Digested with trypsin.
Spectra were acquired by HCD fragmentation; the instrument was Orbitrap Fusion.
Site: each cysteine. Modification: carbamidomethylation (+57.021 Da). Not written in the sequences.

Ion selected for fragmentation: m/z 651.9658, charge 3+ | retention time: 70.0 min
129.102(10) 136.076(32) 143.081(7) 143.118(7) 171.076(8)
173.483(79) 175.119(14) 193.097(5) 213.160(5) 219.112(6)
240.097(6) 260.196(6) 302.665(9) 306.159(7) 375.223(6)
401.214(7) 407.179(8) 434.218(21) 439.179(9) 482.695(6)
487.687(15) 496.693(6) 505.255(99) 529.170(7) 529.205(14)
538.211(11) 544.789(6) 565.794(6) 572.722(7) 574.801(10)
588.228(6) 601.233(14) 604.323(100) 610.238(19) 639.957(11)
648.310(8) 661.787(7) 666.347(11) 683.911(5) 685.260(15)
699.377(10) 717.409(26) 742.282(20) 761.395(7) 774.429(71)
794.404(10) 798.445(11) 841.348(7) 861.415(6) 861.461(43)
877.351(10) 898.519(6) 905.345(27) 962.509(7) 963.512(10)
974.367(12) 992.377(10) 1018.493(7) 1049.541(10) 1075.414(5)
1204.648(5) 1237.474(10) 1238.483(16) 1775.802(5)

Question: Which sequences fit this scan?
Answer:
1. M(ox)DEHGVGYSTSGLVAQMR, 99%

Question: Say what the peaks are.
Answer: imm Y (136.076), y1+ (175.119), int. LV (213.160), y5++ (302.665), y2+ (306.159), y3+ (434.218), int. YSTS (439.179), b9-H2O++ (487.687), b9++ (496.693), y4+ (505.255), b4+ (529.170), b10-H2O++ (538.211), y5+ (604.323), b12-H2O++ (610.238), b6+ (685.260), y6+ (717.409), b7+ (742.282), y7+ (774.429), b8-CH4SO+ (841.348), y8+ (861.461), a8+ (877.351), b8+ (905.345), y9+ (962.509), b9-H2O+ (974.367), b9+ (992.377), y10+ (1049.541), b10-H2O+ (1075.414), b12+ (1237.474)

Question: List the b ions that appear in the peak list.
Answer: b4, b6, b7, b8, b9 and b12.

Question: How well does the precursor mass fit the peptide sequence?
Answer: Taking 651.9646 as the calculated m/z, the error equals +1.8 ppm.

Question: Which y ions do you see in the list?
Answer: y1, y2, y3, y4, y5, y6, y7, y8, y9 and y10.